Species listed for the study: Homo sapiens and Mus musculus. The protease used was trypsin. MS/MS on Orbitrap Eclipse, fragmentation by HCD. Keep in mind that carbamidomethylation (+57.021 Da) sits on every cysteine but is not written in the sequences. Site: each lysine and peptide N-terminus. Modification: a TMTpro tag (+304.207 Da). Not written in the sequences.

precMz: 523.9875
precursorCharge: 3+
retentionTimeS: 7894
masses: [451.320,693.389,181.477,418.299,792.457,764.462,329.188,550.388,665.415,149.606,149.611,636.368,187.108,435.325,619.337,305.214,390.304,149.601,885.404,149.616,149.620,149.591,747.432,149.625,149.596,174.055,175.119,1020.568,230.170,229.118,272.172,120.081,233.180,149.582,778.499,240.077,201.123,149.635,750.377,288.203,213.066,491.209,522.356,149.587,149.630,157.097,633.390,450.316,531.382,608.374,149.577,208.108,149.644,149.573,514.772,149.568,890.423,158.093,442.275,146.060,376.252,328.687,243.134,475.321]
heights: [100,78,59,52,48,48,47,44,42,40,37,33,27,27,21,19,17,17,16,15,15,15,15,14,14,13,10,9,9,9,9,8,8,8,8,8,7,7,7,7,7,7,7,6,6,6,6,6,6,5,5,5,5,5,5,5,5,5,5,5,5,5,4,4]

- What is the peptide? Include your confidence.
  LW(+31.99)GVIDVK
Reliability: very likely

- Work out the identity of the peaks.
  305.214 [intact tag], 390.304 [a1], 418.299 [b1], 451.320 [y1], 550.388 [y2], 608.374 [a2], 636.368 [b2], 665.415 [y3], 693.389 [b3], 764.462 [a4], 778.499 [y4], 792.457 [b4], 1020.568 [b6]

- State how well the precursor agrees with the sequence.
  The error is -1.1 ppm relative to the theoretical m/z of 523.9881.

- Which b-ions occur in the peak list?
  b1, b2, b3, b4 and b6.